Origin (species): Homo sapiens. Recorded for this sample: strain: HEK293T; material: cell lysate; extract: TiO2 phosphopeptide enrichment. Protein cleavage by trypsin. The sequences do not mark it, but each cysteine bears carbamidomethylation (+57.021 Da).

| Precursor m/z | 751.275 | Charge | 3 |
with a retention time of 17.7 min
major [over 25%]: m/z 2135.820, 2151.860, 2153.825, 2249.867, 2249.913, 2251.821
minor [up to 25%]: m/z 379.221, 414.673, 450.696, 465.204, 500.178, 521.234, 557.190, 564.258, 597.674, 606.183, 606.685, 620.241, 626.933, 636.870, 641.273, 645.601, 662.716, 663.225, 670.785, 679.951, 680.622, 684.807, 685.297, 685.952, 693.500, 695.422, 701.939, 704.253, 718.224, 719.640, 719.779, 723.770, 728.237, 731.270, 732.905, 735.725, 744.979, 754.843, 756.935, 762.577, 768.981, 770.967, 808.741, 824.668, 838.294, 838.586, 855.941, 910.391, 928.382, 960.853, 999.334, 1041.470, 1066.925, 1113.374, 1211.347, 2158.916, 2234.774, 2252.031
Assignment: TLHCEGTEINS(+79.97)DDEQES(+79.97)K (prob. 0.60)
Precursor neutral mass: 2250.803 Da
Peaks accounted for:
y8-H3PO4++	500.18
b9++	521.23
y9-H3PO4++	557.19
y9-NH3++	597.67
y9++	606.18
b5	641.27
y10++	662.72
y11-H2O++	718.22
b8	928.38
b16-H2O++	960.85
y8-H3PO4	999.33
b9	1041.47
y9-H3PO4	1113.37
y9	1211.35
p	2251.82